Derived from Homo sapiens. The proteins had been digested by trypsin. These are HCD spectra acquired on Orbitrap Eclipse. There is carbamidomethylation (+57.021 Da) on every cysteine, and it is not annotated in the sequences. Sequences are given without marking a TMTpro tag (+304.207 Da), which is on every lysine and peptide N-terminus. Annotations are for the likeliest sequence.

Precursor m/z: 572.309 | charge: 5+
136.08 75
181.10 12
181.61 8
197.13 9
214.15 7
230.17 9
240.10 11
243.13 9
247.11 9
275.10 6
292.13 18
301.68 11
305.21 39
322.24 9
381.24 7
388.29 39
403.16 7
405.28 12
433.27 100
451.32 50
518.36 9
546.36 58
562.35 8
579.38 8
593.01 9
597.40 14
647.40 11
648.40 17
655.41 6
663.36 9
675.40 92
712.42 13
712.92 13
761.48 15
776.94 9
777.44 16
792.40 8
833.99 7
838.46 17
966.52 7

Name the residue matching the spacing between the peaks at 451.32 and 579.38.
It works out to 128.06, which fits glutamine (Q) (residue mass 128.06).

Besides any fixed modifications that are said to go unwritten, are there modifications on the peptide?
Yes. Present: phosphorylation on S13.

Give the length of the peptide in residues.
Number of residues: 15.

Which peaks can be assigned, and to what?
y1 451.32
y2 579.38
b1 433.27
b2 546.36
b3 675.40
b4 838.46
b5 966.52
y2-NH3 562.35
y3-H3PO4 648.40
y4-H3PO4 761.48
y4-H3PO4 2+ 381.24
y5-H3PO4 2+ 597.40
y7-H3PO4 2+ 712.42
y8-H3PO4 2+ 776.94
a1 405.28
a2 518.36
a3 647.40
LE internal 243.13
YQ internal 292.13
DDK internal 663.36
EDDK internal 792.40
immonium Y 136.08
intact tag 305.21
y7-H3PO4 2+ isotope 712.92
y8-H3PO4 2+ isotope 777.44

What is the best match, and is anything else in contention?
QLEYQQLEDDKLS[+79.9663]QK
Confidence: high

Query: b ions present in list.
b1, b2, b3, b4 and b5.